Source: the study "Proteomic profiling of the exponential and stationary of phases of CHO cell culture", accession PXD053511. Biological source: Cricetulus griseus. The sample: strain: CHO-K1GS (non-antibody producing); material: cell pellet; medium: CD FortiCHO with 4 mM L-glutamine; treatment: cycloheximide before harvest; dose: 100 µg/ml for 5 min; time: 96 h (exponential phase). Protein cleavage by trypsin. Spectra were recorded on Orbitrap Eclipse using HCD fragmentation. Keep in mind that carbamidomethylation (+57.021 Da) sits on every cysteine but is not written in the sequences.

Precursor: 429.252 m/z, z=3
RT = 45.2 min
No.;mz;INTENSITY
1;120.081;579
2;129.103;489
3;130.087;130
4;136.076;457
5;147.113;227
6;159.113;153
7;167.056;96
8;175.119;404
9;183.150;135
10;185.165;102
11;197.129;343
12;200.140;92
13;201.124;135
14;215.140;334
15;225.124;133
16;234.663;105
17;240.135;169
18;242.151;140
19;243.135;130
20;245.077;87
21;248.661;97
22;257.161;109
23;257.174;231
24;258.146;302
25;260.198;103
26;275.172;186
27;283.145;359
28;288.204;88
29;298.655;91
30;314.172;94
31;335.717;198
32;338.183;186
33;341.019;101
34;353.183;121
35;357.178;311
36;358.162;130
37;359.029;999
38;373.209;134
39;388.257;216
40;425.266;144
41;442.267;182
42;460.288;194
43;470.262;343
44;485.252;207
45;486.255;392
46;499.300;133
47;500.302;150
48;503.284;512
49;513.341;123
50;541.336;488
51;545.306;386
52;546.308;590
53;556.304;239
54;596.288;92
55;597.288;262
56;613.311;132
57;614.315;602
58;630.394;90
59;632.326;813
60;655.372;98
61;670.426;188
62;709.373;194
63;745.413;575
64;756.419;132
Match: VKEAILEDLQK
Certainty: 99%
Modified residues: none
Calculated monoisotopic mass: 1284.7289 Da
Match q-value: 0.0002
Neutral mass: 1284.734 Da
What each peak is: 129.10 [y1-H2O], 130.09 [y1-NH3], 147.11 [y1], 257.16 [y2-H2O], 258.15 [y2-NH3], 275.17 [y2], 314.17 [int. EAI], 357.18 [int. DLQ], 358.16 [int. LED], 373.21 [y6++], 388.26 [y3], 442.27 [int. KEAI], 486.26 [y4-NH3], 503.28 [y4], 513.34 [a5], 541.34 [b5], 614.32 [y5-H2O], 632.33 [y5], 745.41 [y6]